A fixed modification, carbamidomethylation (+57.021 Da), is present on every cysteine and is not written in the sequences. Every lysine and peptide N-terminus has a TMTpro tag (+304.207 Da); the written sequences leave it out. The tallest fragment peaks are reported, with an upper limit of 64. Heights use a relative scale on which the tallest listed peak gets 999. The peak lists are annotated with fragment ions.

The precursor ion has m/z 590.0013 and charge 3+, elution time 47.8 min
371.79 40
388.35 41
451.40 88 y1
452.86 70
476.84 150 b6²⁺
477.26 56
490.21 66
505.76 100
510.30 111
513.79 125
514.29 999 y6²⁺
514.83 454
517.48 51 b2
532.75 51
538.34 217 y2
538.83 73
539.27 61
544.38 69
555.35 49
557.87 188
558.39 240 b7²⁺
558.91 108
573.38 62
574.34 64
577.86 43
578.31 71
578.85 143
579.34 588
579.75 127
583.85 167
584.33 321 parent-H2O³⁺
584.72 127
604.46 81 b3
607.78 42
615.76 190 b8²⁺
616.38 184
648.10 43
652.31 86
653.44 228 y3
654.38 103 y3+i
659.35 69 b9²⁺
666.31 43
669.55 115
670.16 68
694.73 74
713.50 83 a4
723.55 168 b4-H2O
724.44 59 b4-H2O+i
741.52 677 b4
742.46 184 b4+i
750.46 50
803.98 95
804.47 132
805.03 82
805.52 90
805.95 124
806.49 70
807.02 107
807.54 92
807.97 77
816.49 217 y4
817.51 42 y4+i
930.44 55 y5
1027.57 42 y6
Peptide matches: {"VISHPNYDSK": "99%"}
Monoisotopic mass: 1766.9812 Da
Matched intensity: 48%
Neutral mass: 1766.982 Da
Order not fixed by the main ion series: V1-I2

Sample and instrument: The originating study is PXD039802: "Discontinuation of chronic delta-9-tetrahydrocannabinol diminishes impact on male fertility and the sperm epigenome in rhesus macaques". Species sampled: Macaca mulatta. Sample details: run type: fraction series; material: seminal fluid; mixed conditions: pre-THC, moderate THC, heavy THC and post-discontinuation samples plus pooled reference. Proteolysis was carried out with trypsin. The instrument was Orbitrap Fusion. Fragment m/z values are accurate only to about 0.5.